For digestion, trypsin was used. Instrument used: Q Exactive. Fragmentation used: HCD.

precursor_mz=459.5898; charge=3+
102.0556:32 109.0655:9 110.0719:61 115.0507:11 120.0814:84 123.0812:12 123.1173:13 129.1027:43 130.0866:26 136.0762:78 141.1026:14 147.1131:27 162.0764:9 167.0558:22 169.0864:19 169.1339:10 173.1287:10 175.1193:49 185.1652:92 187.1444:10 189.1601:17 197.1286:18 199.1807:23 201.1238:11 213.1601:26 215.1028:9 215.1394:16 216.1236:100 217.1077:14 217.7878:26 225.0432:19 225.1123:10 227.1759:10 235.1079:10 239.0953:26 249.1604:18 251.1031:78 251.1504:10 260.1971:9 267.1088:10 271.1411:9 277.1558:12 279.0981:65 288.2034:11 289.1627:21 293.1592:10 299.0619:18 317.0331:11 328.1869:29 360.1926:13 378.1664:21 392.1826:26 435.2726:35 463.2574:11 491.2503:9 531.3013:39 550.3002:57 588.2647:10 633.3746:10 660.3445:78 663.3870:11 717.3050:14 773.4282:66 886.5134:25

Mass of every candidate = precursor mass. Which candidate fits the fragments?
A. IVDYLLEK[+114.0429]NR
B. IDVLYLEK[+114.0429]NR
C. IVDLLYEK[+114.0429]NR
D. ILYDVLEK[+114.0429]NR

A - IVDYLLEK[+114.0429]NR.

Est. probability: 99%
Interpreted peaks:
175.1193,y1
289.1627,y2
531.3013,y3
660.3445,y4
773.4282,y5
886.5134,y6
213.1601,b2
328.1869,b3
491.2503,b4
185.1652,a2
463.2574,a4
378.1664,int VDY
392.1826,int DYL
102.0556,imm. E
136.0762,imm. Y